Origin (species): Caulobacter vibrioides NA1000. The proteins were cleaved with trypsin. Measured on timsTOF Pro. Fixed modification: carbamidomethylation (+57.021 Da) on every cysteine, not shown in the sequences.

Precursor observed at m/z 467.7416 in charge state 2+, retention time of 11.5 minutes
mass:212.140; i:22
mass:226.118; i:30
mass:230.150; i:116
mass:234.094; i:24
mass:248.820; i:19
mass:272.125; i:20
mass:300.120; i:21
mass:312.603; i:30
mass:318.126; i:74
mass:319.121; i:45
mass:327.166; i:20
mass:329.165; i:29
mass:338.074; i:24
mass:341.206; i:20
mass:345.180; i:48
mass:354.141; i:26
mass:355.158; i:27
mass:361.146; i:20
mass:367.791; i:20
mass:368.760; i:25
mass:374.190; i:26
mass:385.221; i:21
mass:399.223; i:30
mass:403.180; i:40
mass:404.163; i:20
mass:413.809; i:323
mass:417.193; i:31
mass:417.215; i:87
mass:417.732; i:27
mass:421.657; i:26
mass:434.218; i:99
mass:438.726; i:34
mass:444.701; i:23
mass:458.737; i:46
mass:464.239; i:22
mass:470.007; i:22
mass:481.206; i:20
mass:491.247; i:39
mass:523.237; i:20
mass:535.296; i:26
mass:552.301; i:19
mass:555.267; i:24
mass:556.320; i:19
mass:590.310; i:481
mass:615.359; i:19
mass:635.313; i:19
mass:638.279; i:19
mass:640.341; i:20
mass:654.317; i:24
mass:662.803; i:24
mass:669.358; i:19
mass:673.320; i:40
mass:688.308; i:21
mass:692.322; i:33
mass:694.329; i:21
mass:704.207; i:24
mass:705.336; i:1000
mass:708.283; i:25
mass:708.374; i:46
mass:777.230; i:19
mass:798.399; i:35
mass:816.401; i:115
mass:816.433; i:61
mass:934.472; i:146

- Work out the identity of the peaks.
  434.22 [y3+], 590.31 [y5+], 705.34 [y6+], 417.22 [y7++], 230.15 [b2+], 345.18 [b3+], 318.13 [y2-NH3+], 417.19 [y3-NH3+], 688.31 [y6-NH3+], 816.40 [y7-NH3+], 212.14 [b2-H2O+], 327.17 [b3-H2O+], 458.74 [parent-H2O++], 272.13 [internal DGV]

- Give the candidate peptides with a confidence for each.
  #1 TKDGVVCR: high, 99%

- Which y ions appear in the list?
  y3, y5, y6 and y7.

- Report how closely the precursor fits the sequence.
  Error in ppm: -1.7 (calculated m/z 467.7424).

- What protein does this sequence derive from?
  Ribosome maturation factor RimM (rimM, Q9A2B4), residues 60 to 67.

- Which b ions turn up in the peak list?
  b2 and b3.